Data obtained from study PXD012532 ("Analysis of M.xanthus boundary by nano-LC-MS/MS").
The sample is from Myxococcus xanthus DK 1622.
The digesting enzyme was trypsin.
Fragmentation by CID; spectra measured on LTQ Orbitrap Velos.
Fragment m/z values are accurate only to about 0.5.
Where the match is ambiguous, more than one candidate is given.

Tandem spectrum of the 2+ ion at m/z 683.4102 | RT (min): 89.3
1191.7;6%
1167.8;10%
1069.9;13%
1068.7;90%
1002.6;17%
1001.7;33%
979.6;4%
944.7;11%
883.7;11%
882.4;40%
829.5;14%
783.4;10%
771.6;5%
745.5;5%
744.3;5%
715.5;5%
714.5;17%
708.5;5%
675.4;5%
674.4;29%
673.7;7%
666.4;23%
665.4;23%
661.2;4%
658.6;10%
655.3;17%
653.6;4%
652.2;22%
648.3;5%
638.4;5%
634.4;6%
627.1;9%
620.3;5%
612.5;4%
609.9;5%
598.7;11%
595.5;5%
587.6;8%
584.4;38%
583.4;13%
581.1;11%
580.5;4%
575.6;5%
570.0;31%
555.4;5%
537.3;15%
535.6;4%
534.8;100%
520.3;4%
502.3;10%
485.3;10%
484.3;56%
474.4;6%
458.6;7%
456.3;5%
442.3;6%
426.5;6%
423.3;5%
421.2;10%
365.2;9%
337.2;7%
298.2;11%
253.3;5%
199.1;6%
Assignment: VVVPEALAEAVIR 99%
Formula: C62H108N16O18; Intensity explained: 39%; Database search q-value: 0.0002; Observed mass: 1364.806 Da; Order taken from the database: P4-A6, V11-I12
What each peak is:
199.1  b2
298.2  b3
458.6  y4
534.8  y10^2+
584.4  y11^2+
587.6  y5
595.5  b6
658.6  y6
674.4  prec-H2O^2+
708.5  b7
771.6  y7
979.6  b10
1068.7  y10
1069.9  y10 isotope
1167.8  y11
1191.7  b12